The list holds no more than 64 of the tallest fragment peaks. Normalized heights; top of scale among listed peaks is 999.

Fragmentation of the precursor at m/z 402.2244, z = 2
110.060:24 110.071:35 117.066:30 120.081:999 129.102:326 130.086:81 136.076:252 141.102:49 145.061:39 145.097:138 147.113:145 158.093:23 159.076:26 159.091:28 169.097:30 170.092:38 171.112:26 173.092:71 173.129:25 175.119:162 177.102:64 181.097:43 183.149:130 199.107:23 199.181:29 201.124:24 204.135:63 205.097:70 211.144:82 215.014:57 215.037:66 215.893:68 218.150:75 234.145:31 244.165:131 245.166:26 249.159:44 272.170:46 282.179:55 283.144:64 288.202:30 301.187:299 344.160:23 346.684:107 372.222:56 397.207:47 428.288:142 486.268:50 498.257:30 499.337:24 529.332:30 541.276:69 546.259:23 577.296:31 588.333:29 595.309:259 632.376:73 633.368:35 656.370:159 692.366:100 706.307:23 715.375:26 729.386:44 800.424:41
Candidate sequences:
#1 FGLNAPGK: 0.99
Formula: C37H58N10O10; Monoisotopic mass: 802.4337 Da; Mass error: +0.6 ppm; From protein: cinnamyl-alcohol dehydrogenase (LOC100828033, I1IPY8); Precursor neutral mass: 802.434 Da; Order taken from the database: none
Ion assignments: 120.08 -> immonium F; 129.10 -> y1-H2O; 130.09 -> y1-NH3; 147.11 -> y1; 177.10 -> a2; 204.14 -> y2; 205.10 -> b2; 301.19 -> y3; 372.22 -> y4; 486.27 -> y5; 656.37 -> y7

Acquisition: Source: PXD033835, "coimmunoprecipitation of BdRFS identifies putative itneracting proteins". The sample originates from Brachypodium distachyon. The sample: material: leaf; health: healthy; extract: co-immunoprecipitation eluate, in-gel trypsin digest. The protease here was trypsin. The mass spectrometer was Q Exactive HF. Note that fragments of known charge are reported as if singly charged.